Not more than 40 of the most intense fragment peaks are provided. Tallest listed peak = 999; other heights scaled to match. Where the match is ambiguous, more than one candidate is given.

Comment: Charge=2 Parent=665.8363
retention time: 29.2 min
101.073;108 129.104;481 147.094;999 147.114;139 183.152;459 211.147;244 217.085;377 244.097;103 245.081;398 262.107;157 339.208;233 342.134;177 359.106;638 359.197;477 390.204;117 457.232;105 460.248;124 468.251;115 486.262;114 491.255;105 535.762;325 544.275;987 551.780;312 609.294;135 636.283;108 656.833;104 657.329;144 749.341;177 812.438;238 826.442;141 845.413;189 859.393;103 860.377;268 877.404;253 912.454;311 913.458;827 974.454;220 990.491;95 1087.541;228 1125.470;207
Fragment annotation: 147.114 y1 +K; 359.197 y3 +PD; 460.248 y4 +T; 845.413 y8; 974.454 y9 +E; 551.780 y10++ +K; 609.294 y11++ +D; 486.262 b4; 657.329 b6 +GN; 129.104 y1-H2O; 339.208 b3-H2O; 468.251 b4-H2O; 656.833 p-H2O++
Plausible peptides:
- LDKEGNDVTPDK [near certain, 99%]
Molecular formula: C55H91N15O23
Mass error: +12.6 ppm
Bond coverage: 8 of 11
Source protein: UPF0291 protein BTBSAS_100005 (BTBSAS_100005, A0A1D2LT98)
Location: 53-64
Taxon: Brochothrix thermosphacta
Precursor neutral mass: 1329.658 Da
Peptide ends: one end was not made by the enzyme
Order not shown by the fragments: G5-N6, D7-V8, P10-D11

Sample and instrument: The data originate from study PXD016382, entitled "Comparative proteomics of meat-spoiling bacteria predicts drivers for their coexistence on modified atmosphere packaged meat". Sample details: material: bacterial cells; medium: meat simulation medium; time: exponential growth phase. Digestion of the proteins employed trypsin. For these measurements the instrument was Q Exactive HF-X and fragmentation was done by HCD.